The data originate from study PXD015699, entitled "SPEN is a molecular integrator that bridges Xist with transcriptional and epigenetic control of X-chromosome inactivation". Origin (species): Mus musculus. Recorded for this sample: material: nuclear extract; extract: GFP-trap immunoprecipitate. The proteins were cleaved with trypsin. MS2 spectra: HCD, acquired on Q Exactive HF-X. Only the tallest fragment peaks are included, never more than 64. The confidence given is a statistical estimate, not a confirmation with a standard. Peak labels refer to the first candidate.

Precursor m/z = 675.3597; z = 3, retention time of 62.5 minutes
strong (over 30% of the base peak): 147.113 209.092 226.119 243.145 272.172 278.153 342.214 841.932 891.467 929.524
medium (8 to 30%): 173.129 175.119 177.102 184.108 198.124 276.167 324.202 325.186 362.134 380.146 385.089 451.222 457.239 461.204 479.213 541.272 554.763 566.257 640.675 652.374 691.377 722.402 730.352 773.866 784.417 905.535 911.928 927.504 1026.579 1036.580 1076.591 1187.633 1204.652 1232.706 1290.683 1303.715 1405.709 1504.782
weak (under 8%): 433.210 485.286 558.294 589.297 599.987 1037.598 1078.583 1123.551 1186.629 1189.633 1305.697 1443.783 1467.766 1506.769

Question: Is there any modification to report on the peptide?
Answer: None to report.

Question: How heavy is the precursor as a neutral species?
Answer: In daltons, 2023.057, from (m/z − 1.00728) × 3.

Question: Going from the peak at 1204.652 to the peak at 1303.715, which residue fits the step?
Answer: Subtraction gives 99.063, which matches the residue mass of valine (V) (99.068).

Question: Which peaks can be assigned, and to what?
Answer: y1 147.113, b2-NH3 226.119, b2 243.145, y2 278.153, b3-H2O 324.202, b3-NH3 325.186, b3 342.214, DTY-H2O internal 362.134, DTY internal 380.146, b4 457.239, VDTY internal 479.213, b5 558.294, PLRGLD internal 652.374, y13 2+ 784.417, y14 2+ 841.932, y15 2+ 891.467, y8 929.524, y9 1076.591, y10-NH3 1187.633, y10 1204.652, y11 1303.715, b12-H2O 1443.783

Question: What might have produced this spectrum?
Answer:
1. NKVDTYVQFPLRGLDMK | 99%

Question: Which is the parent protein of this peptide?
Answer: Ubiquitin carboxyl-terminal hydrolase 3 (Usp3, Q91W36), residues 422 to 438.